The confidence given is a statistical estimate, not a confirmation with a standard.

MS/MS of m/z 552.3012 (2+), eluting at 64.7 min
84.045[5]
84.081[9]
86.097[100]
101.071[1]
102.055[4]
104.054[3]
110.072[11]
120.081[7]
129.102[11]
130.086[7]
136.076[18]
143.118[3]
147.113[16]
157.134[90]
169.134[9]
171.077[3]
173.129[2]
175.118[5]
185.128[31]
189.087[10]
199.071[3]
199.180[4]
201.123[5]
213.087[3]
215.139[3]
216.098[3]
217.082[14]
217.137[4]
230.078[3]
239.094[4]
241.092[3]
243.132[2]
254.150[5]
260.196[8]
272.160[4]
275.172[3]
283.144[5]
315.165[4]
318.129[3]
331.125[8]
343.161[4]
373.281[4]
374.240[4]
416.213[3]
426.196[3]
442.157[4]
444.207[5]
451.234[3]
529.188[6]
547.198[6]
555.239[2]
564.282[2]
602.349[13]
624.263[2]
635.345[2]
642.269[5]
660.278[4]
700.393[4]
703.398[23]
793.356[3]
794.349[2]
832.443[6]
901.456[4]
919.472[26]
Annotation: 84.045 -> imm. E-H2O; 84.081 -> imm. K-NH3; 86.097 -> imm. L/I; 102.055 -> imm. E; 129.102 -> y1-H2O; 130.086 -> y1-NH3; 147.113 -> y1; 157.134 -> a2; 173.129 -> internal LS-CO; 185.128 -> b2; 189.087 -> internal SE-CO; 199.071 -> internal SE-H2O; 201.123 -> internal LS; 216.098 -> internal TGG; 217.082 -> internal SE; 230.078 -> internal GGD; 254.150 -> b3-H2O; 260.196 -> y2; 272.160 -> b3; 318.129 -> internal SET; 331.125 -> internal TGGD; 343.161 -> internal GGDI; 373.281 -> y3; 451.234 -> y9-H2O 2+; 602.349 -> y6; 703.398 -> y7; 832.443 -> y8; 901.456 -> y9-H2O; 919.472 -> y9
Best hit: ALSETGGDIIK (prob. 0.99)
Mods: none
Chemical formula: C47H82N12O18
Precursor error: +0.8 ppm
Explained intensity: 74%
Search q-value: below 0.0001
Neutral mass: 1102.588 Da
Residues whose order the peaks leave open: A1-L2, G6-D8

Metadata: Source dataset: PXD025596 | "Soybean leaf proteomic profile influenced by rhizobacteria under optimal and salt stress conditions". The sample analysed here came from Glycine max. Sample conditions: material: leaf; setting: growth chamber, vermiculite; time: 28 days after planting. The protease here was trypsin. Data were collected on Q Exactive HF.